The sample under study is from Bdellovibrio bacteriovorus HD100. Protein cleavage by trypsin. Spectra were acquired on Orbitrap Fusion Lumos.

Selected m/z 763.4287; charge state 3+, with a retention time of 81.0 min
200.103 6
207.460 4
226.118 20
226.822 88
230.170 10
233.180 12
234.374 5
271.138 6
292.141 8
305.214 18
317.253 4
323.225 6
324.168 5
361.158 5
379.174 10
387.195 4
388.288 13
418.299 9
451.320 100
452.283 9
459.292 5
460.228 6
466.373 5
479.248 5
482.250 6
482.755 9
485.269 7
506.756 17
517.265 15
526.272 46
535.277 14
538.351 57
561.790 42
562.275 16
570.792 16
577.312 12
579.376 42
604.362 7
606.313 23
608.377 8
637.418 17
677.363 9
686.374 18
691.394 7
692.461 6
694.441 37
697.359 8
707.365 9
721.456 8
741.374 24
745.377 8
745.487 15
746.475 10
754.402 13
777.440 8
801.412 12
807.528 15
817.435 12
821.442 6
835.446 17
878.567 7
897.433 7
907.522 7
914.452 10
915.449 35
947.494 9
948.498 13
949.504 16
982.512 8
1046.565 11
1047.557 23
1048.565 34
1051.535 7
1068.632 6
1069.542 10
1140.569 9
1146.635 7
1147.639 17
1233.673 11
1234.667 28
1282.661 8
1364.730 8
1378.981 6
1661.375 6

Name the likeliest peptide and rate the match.
(+304.21)-IADSGSFSAAAQALGVSK(+304.21)
Assignment confidence: 99%
Lower-ranked matches: -

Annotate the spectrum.
271.138 -> internal AAQ | 305.214 -> tag ion | 418.299 -> b1+ | 451.320 -> y1+ | 538.351 -> y2+ | 604.362 -> b3+ | 637.418 -> y3+ | 691.394 -> b4+ | 694.441 -> y4+ | 807.528 -> y5+ | 817.435 -> b6-H2O+ | 835.446 -> b6+ | 878.567 -> y6+ | 982.512 -> b7+ | 1051.535 -> b8-H2O+ | 1069.542 -> b8+ | 1140.569 -> b9+ | 1282.661 -> b11+

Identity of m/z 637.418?
The peak at m/z 637.418 belongs to y3+, i.e. the last 3 residues (VSK), charge 1+.

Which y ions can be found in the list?
y1, y2, y3, y4, y5 and y6.

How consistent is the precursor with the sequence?
The expected m/z is 763.4296, making the error -1.2 ppm.